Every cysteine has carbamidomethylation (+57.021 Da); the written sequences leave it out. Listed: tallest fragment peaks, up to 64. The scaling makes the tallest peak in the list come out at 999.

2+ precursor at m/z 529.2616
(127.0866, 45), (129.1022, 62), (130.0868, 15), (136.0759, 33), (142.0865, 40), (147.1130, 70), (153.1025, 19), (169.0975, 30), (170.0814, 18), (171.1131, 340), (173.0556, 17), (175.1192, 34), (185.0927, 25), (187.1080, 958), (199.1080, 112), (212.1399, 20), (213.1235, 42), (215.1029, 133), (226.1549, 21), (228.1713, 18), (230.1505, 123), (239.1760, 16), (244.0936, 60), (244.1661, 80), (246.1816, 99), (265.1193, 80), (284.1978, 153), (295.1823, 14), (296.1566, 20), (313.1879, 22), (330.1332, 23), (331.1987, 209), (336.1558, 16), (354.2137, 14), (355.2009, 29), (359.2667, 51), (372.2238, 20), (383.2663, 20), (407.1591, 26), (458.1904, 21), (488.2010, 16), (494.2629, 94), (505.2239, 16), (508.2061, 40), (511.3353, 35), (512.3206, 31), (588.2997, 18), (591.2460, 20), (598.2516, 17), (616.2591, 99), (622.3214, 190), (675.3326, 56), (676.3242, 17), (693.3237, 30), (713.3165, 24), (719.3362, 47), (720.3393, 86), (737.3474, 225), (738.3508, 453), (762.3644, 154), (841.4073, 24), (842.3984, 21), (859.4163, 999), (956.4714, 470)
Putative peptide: TPPSSSEQPK
Confidence in the match: near certain, 99%
Elemental formula: C44H72N12O18; Matched intensity: 41%; Bond coverage: 8 of 9; Species: Mus musculus; Residues the ladder does not order: S6-E7
Fragment assignments:
(127.0866, 45) = ?, (129.1022, 62) = y1-H2O+, (130.0868, 15) = y1-NH3+, (136.0759, 33) = ?, (142.0865, 40) = ?, (147.1130, 70) = y1+, (153.1025, 19) = ?, (169.0975, 30) = ?, (170.0814, 18) = ?, (171.1131, 340) = a2+, (173.0556, 17) = ?, (175.1192, 34) = ?, (185.0927, 25) = ?, (187.1080, 958) = ?, (199.1080, 112) = b2+, (212.1399, 20) = ?, (213.1235, 42) = ?, (215.1029, 133) = ?, (226.1549, 21) = y2-H2O+, (228.1713, 18) = ?, (230.1505, 123) = ?, (239.1760, 16) = ?, (244.0936, 60) = ?, (244.1661, 80) = y2+, (246.1816, 99) = ?, (265.1193, 80) = ?, (284.1978, 153) = ?, (295.1823, 14) = ?, (296.1566, 20) = ?, (313.1879, 22) = ?, (330.1332, 23) = ?, (331.1987, 209) = ?, (336.1558, 16) = ?, (354.2137, 14) = y3-H2O+, (355.2009, 29) = y3-NH3+, (359.2667, 51) = ?, (372.2238, 20) = y3+, (383.2663, 20) = ?, (407.1591, 26) = ?, (458.1904, 21) = ?, (488.2010, 16) = internal-PSSSE, (494.2629, 94) = ?, (505.2239, 16) = ?, (508.2061, 40) = ?, (511.3353, 35) = ?, (512.3206, 31) = ?, (588.2997, 18) = y5+, (591.2460, 20) = ?, (598.2516, 17) = ?, (616.2591, 99) = internal-PSSSEQ, (622.3214, 190) = ?, (675.3326, 56) = y6+, (676.3242, 17) = ?, (693.3237, 30) = ?, (713.3165, 24) = ?, (719.3362, 47) = ?, (720.3393, 86) = ?, (737.3474, 225) = ?, (738.3508, 453) = ?, (762.3644, 154) = y7+, (841.4073, 24) = y8-H2O+, (842.3984, 21) = y8-NH3+, (859.4163, 999) = y8+, (956.4714, 470) = y9+

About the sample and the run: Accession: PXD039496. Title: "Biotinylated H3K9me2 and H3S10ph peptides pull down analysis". The origin of the sample is Mus musculus. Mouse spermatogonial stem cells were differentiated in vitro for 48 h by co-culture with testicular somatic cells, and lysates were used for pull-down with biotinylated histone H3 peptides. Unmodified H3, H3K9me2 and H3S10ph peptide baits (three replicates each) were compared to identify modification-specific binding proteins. The sample: strain: EGFP-SSC cell line; material: spermatogonial stem cell lysate; treatment: H3K9me2 peptide bait; time: 48 h differentiation co-culture; extract: biotin-streptavidin peptide pull-down, on-bead digest. Proteins were cut into peptides with trypsin. The measurements were made on Orbitrap Fusion Lumos. Multiply charged fragments may be listed at their singly charged m/z, since the data were charge-deconvoluted.